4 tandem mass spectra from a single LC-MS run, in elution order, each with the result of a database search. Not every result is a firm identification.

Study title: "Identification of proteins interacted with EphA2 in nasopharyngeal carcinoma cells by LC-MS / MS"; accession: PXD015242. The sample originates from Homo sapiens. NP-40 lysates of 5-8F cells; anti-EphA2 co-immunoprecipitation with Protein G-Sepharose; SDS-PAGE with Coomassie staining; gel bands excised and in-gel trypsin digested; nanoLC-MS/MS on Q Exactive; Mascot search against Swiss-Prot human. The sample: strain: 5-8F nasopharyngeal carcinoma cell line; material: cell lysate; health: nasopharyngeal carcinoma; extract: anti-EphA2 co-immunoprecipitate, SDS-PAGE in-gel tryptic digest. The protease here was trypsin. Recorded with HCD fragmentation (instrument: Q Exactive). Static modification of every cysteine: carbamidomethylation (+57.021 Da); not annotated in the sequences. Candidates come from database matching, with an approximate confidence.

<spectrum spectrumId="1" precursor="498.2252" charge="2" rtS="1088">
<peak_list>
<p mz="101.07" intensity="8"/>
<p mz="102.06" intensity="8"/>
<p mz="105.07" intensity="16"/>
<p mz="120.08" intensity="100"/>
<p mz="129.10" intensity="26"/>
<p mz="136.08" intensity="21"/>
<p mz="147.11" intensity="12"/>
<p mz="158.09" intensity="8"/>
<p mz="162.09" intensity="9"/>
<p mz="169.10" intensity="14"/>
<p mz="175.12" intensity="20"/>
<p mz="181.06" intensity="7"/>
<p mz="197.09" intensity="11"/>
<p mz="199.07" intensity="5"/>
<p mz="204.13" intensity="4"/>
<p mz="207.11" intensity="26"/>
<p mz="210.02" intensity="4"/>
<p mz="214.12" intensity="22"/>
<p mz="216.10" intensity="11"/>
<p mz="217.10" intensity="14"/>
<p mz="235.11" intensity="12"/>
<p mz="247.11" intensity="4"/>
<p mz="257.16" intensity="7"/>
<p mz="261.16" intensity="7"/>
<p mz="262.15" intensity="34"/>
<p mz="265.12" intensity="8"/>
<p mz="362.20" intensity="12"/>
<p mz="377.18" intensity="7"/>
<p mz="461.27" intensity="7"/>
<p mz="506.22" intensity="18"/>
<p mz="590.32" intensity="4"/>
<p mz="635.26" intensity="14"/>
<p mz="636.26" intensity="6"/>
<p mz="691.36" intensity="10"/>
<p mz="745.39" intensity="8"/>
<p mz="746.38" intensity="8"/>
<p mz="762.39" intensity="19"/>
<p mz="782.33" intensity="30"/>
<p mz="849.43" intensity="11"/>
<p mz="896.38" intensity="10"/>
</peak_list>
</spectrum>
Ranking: unknown
Precursor neutral mass: 994.436 Da

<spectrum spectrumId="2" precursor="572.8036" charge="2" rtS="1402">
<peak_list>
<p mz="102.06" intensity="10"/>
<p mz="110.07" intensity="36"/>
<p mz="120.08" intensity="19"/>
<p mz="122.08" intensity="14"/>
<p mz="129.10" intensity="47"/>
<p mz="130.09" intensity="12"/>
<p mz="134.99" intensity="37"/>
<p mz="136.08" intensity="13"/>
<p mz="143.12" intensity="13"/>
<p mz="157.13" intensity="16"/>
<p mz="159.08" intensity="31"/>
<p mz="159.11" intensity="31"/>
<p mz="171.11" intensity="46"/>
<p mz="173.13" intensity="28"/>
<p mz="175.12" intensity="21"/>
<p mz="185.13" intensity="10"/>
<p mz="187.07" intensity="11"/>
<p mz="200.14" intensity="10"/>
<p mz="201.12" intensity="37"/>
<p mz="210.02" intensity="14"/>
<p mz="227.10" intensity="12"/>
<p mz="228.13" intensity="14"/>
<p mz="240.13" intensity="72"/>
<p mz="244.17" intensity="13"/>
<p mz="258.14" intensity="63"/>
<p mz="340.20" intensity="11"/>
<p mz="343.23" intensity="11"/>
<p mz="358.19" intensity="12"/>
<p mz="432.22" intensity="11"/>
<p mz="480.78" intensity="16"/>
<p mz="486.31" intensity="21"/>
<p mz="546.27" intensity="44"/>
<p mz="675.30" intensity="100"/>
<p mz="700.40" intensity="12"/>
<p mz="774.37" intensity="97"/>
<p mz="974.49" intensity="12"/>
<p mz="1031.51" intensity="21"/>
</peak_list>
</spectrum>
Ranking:
  LGSLVENNE[Methyl]R	highly likely
Modifications: methylation on E9
Molecular formula: C47H81N15O18
Cleavages seen: 8 of 9
Precursor neutral mass: 1143.593 Da
Order taken from the database: N8-E9
Fragment assignments: 675.30 [y5], 774.37 [y6], 240.13 [b3-18], 258.14 [b3], 171.11 [b2], 546.27 [y4], 201.12 [internal-SL], 173.13 [internal-SL-28], 175.12 [y1], 1031.51 [y9], 143.12 [a2], 974.49 [y8], 432.22 [y3], 102.06 [imm E]

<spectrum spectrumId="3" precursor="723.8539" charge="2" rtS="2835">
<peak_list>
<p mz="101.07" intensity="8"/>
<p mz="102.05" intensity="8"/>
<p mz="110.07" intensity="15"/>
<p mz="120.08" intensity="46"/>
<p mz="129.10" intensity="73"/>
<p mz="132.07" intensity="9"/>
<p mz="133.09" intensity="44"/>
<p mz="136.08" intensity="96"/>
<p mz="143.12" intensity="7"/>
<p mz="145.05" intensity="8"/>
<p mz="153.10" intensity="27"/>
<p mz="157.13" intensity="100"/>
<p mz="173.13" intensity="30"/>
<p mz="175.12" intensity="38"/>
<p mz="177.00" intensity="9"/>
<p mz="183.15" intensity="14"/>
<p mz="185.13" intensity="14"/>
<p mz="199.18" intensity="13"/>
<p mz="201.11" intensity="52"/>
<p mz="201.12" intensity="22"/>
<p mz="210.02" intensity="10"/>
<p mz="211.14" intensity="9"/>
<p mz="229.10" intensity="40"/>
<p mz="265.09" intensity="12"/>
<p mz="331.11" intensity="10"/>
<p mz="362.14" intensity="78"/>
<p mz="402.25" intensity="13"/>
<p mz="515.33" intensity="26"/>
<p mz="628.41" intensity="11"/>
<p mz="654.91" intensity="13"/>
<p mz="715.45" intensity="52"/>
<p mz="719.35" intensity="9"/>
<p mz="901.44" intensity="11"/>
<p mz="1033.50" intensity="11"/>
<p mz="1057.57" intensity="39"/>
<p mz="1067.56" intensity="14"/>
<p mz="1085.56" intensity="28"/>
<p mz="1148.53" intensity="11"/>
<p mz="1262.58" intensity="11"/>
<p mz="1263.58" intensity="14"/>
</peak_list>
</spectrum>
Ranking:
  AINDGFRLPTPMD	more likely than not
Precursor neutral mass: 1445.693 Da
Fragment assignments: 157.13 [a2], 362.14 [y3], 120.08 [imm F], 1057.57 [a10], 1085.56 [b10], 1067.56 [b10-18], 1263.58 [y11+i], 185.13 [b2], 265.09 [y2], 1148.53 [y10], 1262.58 [y11], 1033.50 [y9]

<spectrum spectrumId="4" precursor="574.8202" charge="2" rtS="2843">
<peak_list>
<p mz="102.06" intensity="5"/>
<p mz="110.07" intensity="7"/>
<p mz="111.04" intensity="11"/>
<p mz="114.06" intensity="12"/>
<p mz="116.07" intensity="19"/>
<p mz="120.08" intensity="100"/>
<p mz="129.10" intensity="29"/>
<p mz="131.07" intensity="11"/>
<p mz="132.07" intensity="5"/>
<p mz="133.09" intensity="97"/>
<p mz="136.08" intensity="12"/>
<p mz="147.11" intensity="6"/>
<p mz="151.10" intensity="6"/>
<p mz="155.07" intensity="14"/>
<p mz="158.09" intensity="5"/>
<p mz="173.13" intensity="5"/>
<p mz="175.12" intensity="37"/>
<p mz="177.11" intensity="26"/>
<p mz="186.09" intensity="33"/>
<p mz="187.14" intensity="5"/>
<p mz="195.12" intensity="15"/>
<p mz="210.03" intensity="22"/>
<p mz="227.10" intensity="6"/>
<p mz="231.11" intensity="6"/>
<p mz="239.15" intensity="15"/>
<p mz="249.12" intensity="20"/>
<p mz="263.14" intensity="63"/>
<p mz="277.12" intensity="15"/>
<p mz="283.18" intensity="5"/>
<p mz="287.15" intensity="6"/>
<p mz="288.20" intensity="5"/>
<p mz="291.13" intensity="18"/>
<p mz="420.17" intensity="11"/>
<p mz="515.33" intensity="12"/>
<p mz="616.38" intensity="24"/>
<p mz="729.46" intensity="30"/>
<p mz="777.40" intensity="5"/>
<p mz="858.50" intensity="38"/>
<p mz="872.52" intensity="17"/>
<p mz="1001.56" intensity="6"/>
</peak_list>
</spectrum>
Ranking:
  FE[Methyl]ELTNLIR	about even
  FEE[Methyl]LTNLIR	less likely
The doubt is over which residue is modified.
Precursor neutral mass: 1147.626 Da
Fragment assignments for the first candidate: 120.08 [imm F], 263.14 [a2], 858.50 [y7], 175.12 [y1], 729.46 [y6], 616.38 [y5], 291.13 [b2], 515.33 [y4], 420.17 [b3], 1001.56 [y8], 102.06 [imm E], 288.20 [y2], 158.09 [y1-17]